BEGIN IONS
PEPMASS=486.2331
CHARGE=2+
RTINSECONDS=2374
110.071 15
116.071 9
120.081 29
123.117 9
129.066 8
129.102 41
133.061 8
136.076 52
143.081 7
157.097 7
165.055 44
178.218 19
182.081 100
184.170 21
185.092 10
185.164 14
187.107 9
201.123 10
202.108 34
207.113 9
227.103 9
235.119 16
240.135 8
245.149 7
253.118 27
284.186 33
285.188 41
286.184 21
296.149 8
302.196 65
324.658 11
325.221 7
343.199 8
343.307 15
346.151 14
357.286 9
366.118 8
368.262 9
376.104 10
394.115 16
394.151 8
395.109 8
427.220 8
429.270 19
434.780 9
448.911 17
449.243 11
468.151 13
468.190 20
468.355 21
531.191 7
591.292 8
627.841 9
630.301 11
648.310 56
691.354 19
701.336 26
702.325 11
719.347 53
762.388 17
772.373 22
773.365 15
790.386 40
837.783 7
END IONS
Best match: HPELNGAAY
Est. probability: 0.98
Other candidates: none found
Chemical formula: C43H62N12O14; Monoisotopic mass: 970.4508 Da; Error: +0.8 ppm; Explained intensity: 42%; Backbone bonds with an ion: 5 of 8; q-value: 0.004; Organism: Homo sapiens; Precursor neutral mass: 970.452 Da
Fragment assignments:
immonium H: 110.07
immonium Y: 136.08
y1: 182.08
b2: 235.12
y2: 253.12
b5++: 296.15
b6++: 324.66
b3-H2O: 346.15
b5: 591.29
b6-H2O: 630.30
b6: 648.31
a7: 691.35
b7-H2O: 701.34
b7-NH3: 702.33
b7: 719.35
a8: 762.39
b8-H2O: 772.37
b8-NH3: 773.37
b8: 790.39

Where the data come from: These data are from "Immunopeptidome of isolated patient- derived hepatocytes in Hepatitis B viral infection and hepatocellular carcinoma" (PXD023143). The sample is from Homo sapiens. Recorded for this sample: extract: HLA-I bound peptides (immunoprecipitation). The peptides were not produced by a protease digestion step. Note that the data were acquired on Orbitrap Fusion Lumos with HCD fragmentation.